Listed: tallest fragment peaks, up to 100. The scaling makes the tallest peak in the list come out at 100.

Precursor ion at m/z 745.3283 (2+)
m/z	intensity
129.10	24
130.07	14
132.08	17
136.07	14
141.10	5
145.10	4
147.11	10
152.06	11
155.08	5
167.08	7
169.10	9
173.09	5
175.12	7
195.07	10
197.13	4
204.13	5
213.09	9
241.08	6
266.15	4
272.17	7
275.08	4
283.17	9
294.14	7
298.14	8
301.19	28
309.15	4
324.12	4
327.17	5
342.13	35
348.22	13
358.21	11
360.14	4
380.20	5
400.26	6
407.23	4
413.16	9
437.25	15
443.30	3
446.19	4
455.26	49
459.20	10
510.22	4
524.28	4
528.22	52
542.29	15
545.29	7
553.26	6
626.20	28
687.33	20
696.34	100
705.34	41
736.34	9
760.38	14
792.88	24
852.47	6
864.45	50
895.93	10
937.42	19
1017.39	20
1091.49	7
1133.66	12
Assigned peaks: 129.10 -> y1-H2O | 147.11 -> y1 | 155.08 -> PG internal | 204.13 -> y2 | 283.17 -> y3-H2O | 301.19 -> y3 | 309.15 -> PGPG internal | 327.17 -> y7-NH3++ | 358.21 -> y4 | 455.26 -> y5 | 459.20 -> b3 | 524.28 -> y6-H2O | 528.22 -> b4-H3PO4 | 542.29 -> y6 | 545.29 -> y11-H3PO4++ | 626.20 -> b4 | 696.34 -> precursor-H3PO4++ | 864.45 -> y9 | 937.42 -> b8-H3PO4 | 1017.39 -> b8-H2O | 1091.49 -> b10-H3PO4
Candidates, best first:
#1 (ac)-MERS(ph)PPQSPGPGK 0.99
Mods: acetylation on the N-terminus and phosphorylation on S4
Mass error: -0.8 ppm
Explained intensity: 54%
Backbone bonds with an ion: 8 of 12
Protein match: Thioredoxin reductase 3 (TXNRD3, Q86VQ6)
Precursor neutral mass: 1488.642 Da
Order not fixed by the main ion series: M1-R3, P5-Q7

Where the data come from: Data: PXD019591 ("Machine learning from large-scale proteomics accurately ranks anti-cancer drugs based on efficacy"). The sample was taken from Homo sapiens. Conditions of this sample: material: cancer cell line. Digestion was done with trypsin. Spectra from Q Exactive Plus.